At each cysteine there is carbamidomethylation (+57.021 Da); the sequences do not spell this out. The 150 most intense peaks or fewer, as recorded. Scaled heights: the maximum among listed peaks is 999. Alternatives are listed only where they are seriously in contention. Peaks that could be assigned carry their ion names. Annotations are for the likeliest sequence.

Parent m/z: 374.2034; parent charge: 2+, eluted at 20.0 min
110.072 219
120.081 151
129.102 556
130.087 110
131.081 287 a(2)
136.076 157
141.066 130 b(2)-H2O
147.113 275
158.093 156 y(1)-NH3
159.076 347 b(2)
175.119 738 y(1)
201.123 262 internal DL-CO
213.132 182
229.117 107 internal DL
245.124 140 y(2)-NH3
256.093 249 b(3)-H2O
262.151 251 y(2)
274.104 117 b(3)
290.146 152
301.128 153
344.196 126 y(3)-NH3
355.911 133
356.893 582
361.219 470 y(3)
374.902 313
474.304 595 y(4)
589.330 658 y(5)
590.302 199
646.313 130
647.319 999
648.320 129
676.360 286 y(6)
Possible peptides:
  ASDLVSR (prob. 99%)
Elemental formula: C30H54N10O12 | Theoretical neutral mass: 746.3923 Da | Bond coverage: 6 of 6 | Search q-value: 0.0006 | Species: Escherichia coli | Precursor neutral mass: 746.392 Da | Residues the ladder does not order: none

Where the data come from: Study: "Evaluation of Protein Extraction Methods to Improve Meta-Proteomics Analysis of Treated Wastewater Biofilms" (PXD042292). The peptides come from proteins digested with trypsin. The measurements were made on Q Exactive HF.